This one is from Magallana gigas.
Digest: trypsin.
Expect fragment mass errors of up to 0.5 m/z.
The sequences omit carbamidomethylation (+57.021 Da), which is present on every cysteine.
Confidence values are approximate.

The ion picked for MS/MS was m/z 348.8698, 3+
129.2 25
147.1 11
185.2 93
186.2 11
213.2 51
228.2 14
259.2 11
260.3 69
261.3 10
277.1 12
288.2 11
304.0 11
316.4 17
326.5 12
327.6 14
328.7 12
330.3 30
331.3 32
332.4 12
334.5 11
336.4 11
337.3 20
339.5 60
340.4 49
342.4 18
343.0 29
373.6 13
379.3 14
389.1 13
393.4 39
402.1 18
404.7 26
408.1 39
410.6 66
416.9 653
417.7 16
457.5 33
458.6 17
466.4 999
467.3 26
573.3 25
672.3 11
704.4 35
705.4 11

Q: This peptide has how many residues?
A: The peptide is 9 residues long.

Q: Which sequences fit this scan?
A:
- LVKEGEEIK: 99%

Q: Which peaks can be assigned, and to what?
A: 260.3: y2, 704.4: y6, 416.9: y7 2+, 466.4: y8 2+, 213.2: b2, 393.4: b7 2+, 129.2: y1-H2O, 185.2: a2, 343.0: precursor-H2O 3+, 705.4: y6 isotope

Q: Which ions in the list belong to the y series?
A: y2, y6, y7 and y8.